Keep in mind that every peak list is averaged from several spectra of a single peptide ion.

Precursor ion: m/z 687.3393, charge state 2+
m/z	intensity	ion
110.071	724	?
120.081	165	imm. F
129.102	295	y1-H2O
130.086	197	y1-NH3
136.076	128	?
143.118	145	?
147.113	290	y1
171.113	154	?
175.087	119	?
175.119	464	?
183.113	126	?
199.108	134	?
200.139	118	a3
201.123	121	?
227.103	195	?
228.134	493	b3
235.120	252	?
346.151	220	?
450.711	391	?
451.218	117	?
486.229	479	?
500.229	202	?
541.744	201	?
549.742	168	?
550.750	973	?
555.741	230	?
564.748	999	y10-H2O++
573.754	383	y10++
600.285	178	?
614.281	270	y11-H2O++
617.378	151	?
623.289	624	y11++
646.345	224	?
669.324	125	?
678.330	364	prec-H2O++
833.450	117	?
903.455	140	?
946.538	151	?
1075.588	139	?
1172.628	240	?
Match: AGVLESSFVAEVK with a potassium ion in place of a proton (+37.956 Da) (unlocalised) [90%]
Protein match: Ketol-acid reductoisomerase (NADP(+)) (ilvC, P05793); Position in protein: 203-215; Protein's organism: Escherichia coli

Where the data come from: Source organism: Escherichia coli. Precursor fragmentation: HCD.